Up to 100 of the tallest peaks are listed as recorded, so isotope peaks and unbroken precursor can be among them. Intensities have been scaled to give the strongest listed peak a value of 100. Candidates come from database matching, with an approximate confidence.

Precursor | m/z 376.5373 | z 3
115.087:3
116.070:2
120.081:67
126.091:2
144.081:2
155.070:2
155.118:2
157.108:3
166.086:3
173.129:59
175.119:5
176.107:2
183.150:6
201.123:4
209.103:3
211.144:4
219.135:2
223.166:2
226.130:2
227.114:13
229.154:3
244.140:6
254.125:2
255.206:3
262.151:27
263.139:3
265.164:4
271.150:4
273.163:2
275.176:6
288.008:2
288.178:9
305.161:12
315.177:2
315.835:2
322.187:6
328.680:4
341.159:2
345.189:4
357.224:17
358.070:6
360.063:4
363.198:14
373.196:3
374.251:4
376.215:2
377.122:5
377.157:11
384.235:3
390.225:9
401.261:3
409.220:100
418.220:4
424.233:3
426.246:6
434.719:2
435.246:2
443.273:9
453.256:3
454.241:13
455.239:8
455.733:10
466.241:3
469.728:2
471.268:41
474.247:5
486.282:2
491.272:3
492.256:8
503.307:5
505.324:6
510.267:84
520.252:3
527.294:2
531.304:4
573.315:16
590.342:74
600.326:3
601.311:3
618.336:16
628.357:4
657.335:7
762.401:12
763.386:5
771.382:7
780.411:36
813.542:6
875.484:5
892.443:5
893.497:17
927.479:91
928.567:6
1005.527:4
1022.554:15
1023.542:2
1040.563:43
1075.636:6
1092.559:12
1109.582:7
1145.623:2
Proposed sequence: SLRNFTSRF, very strong, 99%
Modified residues: none
Calculated mass: 1126.5883 Da
Cleavages seen: 8 of 8
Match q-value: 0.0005
Protein: Plakophilin-1 (PKP1, Q13835)
Taxon: Homo sapiens
Precursor neutral mass: 1126.590 Da
Labelled peaks: F immonium = 120.08 | y1+ = 166.09 | a2+ = 173.13 | b2+ = 201.12 | internal-SR-H2O = 226.13 | internal-SR = 244.14 | internal-RN = 271.15 | y2-NH3+ = 305.16 | y2+ = 322.19 | internal-TSR = 345.19 | b3+ = 357.22 | internal-LRN = 384.24 | y3+ = 409.22 | internal-RNF = 418.22 | a4+ = 443.27 | b4-H2O+ = 453.26 | b4-NH3+ = 454.24 | y7-H2O++ = 455.24 | y7-NH3++ = 455.73 | b4+ = 471.27 | y4-H2O+ = 492.26 | y4+ = 510.27 | internal-LRNF = 531.30 | a5+ = 590.34 | b5-H2O+ = 600.33 | b5-NH3+ = 601.31 | b5+ = 618.34 | y5+ = 657.34 | y6+ = 771.38 | y7+ = 927.48 | y8-H2O+ = 1022.55 | y8-NH3+ = 1023.54 | y8+ = 1040.56

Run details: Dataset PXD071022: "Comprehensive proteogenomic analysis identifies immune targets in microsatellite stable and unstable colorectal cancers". In terms of species, the sample is from Homo sapiens. Conditions of this sample: material: primary tumor tissue (colon); clinical group: colorectal adenocarcinoma; extract: HLA class I peptides (W6/32 immunoprecipitation). Digestion enzyme: none used. The spectra were recorded on Orbitrap Ascend.